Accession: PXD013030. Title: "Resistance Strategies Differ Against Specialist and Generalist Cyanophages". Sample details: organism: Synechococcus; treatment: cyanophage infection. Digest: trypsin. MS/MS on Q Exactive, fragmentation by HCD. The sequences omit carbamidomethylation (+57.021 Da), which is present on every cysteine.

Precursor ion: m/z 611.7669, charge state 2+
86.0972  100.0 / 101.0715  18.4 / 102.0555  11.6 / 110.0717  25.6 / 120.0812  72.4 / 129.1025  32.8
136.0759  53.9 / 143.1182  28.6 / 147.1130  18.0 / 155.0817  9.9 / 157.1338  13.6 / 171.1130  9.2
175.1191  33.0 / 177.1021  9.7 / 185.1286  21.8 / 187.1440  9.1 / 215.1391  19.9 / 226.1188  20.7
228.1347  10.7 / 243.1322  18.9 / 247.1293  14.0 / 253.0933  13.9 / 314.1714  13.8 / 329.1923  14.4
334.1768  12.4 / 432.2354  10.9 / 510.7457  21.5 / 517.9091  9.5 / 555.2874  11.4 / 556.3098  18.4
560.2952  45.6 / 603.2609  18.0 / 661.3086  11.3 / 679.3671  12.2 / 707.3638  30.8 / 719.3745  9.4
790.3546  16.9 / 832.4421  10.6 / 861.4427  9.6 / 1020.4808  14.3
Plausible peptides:
  IEAAGGSCETLD (prob. 90%)
Formula: C48H79N13O22S | Monoisotopic mass: 1221.5183 Da | Bond coverage: 3 of 11 | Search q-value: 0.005 | Residues whose order the peaks leave open: I1-E2, A4-T10, L11-D12
Fragment ions: {"Imm-L/I": 86.0972, "Imm-E": 102.0555, "a2+": 215.1391, "b2+": 243.1322, "y2+": 247.1293, "b3+": 314.1714, "precursor-NH3++": 603.2609}